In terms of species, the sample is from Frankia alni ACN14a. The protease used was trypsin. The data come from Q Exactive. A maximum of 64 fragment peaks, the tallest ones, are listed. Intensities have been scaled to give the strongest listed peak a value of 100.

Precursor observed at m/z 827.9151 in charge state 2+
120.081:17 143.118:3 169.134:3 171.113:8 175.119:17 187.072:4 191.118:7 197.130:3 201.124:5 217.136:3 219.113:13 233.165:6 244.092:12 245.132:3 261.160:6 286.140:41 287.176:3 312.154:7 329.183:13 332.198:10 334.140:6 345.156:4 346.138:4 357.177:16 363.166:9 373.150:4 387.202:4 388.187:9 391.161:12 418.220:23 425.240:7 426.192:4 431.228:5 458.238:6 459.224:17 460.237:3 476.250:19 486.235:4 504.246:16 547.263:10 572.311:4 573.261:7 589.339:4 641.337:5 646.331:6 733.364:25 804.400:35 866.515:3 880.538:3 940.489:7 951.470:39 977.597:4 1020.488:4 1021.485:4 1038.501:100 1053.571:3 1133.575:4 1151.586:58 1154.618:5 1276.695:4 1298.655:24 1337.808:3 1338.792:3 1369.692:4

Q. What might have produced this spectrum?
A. LGDAFLSFASVEGWR [secure]

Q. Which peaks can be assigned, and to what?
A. 175.12 y1; 418.22 y3; 547.26 y4; 646.33 y5; 733.36 y6; 804.40 y7; 951.47 y8; 1038.50 y9; 1151.59 y10; 1298.66 y11; 1369.69 y12; 171.11 b2; 286.14 b3; 357.18 b4; 504.25 b5; 1020.49 y9-H2O; 1133.58 y10-H2O; 486.24 b5-H2O; 143.12 a2; 329.18 a4; 476.25 a5; 187.07 int(DA); 191.12 int(AF-CO); 201.12 int(LS); 219.11 int(AF); 233.17 int(FL-CO); 244.09 int(GDA); 261.16 int(FL); 332.20 int(AFL); 334.14 int(DAF); 373.15 int(EGW); 391.16 int(GDAF); 120.08 imm. F; 1021.49 y9-H2O isotope